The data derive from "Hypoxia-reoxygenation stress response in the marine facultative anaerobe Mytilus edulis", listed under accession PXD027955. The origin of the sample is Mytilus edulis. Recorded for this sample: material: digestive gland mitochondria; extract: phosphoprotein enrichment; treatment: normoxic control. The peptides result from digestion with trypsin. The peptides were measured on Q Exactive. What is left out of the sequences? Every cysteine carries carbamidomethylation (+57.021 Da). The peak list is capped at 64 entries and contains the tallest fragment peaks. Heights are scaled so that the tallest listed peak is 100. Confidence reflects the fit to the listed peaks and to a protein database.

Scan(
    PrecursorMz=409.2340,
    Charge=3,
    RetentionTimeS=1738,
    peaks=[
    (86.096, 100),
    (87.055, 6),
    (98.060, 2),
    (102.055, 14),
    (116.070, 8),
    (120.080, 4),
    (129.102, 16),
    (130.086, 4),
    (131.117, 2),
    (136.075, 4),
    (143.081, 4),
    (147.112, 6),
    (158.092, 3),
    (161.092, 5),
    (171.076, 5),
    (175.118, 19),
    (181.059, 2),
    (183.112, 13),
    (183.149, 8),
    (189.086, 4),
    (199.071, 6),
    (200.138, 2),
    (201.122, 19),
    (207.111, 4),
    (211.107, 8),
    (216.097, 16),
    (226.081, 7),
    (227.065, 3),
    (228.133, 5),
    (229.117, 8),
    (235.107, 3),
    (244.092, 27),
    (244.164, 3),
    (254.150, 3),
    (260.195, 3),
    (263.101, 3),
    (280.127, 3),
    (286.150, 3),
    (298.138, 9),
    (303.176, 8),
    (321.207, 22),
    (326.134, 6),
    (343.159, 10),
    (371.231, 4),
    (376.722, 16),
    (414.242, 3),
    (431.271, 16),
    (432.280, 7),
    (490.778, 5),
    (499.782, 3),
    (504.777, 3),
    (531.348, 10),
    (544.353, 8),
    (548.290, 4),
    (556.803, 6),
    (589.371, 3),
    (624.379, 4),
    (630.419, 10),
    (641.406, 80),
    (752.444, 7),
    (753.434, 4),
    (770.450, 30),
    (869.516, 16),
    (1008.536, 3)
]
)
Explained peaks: 175.118 y1 +R, 303.176 y2 +Q, 431.271 y3 +K, 544.353 y4 +I, 641.406 y5 +P, 321.207 y5++, 770.450 y6 +E, 869.516 y7 +V, 499.782 y8++ +E, 556.803 y9++ +N, 228.133 b2 +IN, 158.092 y1-NH3, 286.150 y2-NH3, 414.242 y3-NH3, 624.379 y5-NH3, 752.444 y6-H2O, 376.722 y6-H2O++, 490.778 y8-H2O++, 548.290 y9-NH3++, 211.107 b2-NH3, 200.138 a2, 201.122 internal-EV-CO, 216.097 internal-NE-CO, 226.081 internal-NE-H2O, 229.117 internal-EV, 244.092 internal-NE, 343.159 internal-NEV, 86.096 immonium L/I, 87.055 immonium N, 102.055 immonium E
Assignment: INEVEPIKQR
How sure: 99%
Modifications: none; Formula: C53H92N16O17; Precursor error: -2.0 ppm; Share of listed intensity explained: 73%; From protein: Glucosidase II subunit alpha (MEDL_10364, A0A8S3QER1)